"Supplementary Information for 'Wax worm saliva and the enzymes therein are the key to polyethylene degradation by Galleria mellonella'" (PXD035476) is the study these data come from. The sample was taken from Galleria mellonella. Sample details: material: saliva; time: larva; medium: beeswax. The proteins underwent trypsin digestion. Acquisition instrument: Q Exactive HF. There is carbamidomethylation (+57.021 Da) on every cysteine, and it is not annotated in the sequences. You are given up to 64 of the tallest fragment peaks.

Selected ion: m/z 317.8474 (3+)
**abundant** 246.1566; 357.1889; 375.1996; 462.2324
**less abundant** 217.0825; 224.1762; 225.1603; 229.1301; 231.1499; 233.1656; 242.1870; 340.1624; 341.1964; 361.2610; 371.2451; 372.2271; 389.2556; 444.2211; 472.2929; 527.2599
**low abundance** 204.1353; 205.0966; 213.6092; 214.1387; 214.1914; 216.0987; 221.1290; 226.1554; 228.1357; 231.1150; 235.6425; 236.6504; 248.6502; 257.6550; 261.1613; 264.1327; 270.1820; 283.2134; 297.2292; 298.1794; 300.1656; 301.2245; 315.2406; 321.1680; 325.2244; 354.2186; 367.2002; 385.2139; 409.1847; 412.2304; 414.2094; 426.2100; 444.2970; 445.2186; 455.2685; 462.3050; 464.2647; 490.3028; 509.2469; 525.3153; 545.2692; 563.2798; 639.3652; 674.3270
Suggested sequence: KIFTSEAR (0.99)
Mods: none
Error: +1.9 ppm
Bond coverage: 5 of 7
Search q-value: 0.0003
Stretches of unproven order: K1-I2, A7-R8
Peak identities: a2 = 214.19 | int(SE) = 217.08 | b2-H2O = 224.18 | b2-NH3 = 225.16 | y2-NH3 = 229.13 | int(IF-CO) = 233.17 | b4-H2O^2 = 236.65 | b2 = 242.19 | y2 = 246.16 | int(IF) = 261.16 | y3-H2O = 357.19 | a3 = 361.26 | b3-H2O = 371.25 | b3-NH3 = 372.23 | y3 = 375.20 | b3 = 389.26 | y4-H2O = 444.22 | y4 = 462.23 | a4 = 462.31 | b4-H2O = 472.29 | b4 = 490.30 | y5-H2O = 545.27 | y5 = 563.28